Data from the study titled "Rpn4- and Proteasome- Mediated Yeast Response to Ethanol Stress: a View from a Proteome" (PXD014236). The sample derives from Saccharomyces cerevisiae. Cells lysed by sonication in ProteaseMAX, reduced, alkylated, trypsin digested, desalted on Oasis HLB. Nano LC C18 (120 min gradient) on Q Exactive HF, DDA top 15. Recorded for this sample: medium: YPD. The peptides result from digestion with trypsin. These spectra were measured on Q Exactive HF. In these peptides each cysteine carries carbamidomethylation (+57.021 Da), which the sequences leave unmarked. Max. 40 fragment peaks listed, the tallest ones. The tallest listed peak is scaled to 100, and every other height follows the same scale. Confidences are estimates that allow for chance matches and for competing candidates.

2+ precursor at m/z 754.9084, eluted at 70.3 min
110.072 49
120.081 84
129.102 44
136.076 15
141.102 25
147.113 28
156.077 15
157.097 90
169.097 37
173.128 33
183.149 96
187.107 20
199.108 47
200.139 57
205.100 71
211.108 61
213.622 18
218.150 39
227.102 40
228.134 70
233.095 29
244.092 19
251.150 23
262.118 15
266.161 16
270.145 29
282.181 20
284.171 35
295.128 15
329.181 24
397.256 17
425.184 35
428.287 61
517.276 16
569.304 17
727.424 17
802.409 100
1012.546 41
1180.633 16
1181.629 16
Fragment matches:
* 147.113 = y1+
* 517.276 = y4+
* 802.409 = y7+
* 1012.546 = y9+
* 1180.633 = y11+
* 228.134 = b2+
* 329.181 = b3+
* 129.102 = y1-H2O+
* 211.108 = b2-NH3+
* 200.139 = a2+
* 270.145 = internal TPA
* 282.181 = internal APL
* 1181.629 = y11+ isotope
Sequences that fit:
1. NLTPAPLPTSSPWK	high
Modifications: none | Molecular formula: C70H109N17O20 | Precursor mass error: -0.8 ppm | Bond coverage: 6 of 13 | Measured neutral mass: 1507.802 Da | Cleavage: one end was not made by the enzyme | Residues whose order the peaks leave open: N1-L2, P4-A5, P6-L7, P8-S10, S11-W13